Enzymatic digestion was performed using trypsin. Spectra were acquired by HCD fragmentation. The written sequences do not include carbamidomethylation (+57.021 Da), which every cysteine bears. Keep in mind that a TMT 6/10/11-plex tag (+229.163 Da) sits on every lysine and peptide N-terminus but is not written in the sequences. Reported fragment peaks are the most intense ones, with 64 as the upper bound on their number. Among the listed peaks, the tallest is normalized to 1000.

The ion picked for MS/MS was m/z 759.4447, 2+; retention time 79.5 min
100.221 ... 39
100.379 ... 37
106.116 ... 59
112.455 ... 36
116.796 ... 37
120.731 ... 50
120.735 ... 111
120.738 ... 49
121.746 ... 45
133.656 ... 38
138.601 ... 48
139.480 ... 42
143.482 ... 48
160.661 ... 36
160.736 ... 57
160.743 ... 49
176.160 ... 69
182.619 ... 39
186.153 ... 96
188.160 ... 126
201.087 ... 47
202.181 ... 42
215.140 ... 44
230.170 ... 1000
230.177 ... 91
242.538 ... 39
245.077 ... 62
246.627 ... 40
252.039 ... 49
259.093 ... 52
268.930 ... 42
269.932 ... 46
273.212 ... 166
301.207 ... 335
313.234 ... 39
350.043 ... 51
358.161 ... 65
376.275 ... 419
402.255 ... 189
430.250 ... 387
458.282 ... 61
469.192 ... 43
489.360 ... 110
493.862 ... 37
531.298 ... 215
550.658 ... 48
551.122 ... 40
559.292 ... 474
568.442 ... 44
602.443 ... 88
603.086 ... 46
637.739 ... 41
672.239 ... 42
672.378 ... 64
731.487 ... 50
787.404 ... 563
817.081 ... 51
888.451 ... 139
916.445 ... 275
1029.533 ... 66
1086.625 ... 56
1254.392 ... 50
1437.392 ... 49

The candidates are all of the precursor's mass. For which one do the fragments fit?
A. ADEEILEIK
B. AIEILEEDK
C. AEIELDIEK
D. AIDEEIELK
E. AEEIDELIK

(E)
The matched b and y ions number 6 for A, 2 for B, 4 for C, 6 for D and 11 for E.

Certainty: 99%
Fragment matches: 230.170 cleaved tag; 787.404 b5; 559.292 b3; 376.275 y1; 430.250 b2; 301.207 b1; 916.445 b6; 531.298 a3; 402.255 a2; 273.212 a1; 888.451 a6; 489.360 y2; 602.443 y3; 1029.533 b7; 358.161 internal EID; 672.378 b4; 245.077 internal DE; 259.093 internal EE; 731.487 y4